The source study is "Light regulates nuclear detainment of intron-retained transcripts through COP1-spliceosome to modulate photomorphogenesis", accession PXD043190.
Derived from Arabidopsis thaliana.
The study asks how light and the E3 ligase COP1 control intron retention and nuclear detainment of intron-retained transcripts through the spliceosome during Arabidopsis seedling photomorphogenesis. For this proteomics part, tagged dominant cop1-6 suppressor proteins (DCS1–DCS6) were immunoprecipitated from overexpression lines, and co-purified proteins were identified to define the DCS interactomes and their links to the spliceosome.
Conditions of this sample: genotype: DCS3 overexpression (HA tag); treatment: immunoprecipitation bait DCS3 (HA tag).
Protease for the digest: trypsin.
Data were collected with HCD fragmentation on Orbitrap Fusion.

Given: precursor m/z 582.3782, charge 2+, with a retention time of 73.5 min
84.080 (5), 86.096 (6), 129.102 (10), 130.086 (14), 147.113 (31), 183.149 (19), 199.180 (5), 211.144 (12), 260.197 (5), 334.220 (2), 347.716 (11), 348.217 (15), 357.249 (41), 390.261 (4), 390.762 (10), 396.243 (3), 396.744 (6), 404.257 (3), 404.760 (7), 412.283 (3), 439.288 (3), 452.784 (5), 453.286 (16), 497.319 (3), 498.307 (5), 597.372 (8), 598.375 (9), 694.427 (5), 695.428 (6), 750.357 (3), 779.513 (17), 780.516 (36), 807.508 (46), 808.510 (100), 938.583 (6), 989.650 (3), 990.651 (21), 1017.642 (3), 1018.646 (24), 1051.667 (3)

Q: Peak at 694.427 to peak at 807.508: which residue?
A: Observed difference: 113.081. Matching residue: leucine or isoleucine (L/I). Residue mass: 113.084.

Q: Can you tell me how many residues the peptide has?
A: Number of residues: 10.

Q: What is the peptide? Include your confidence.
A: LLDRVPIPIK - 0.99

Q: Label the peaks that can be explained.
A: 84.080 = immonium K-17, 86.096 = immonium L/I, 129.102 = y1-18, 130.086 = y1-17, 147.113 = y1, 199.180 = a2, 260.197 = y2, 347.716 = b6^2, 357.249 = y3, 404.257 = b7^2, 452.784 = b8^2, 498.307 = b4, 597.372 = b5, 694.427 = b6, 779.513 = a7, 807.508 = b7, 989.650 = a9, 1017.642 = b9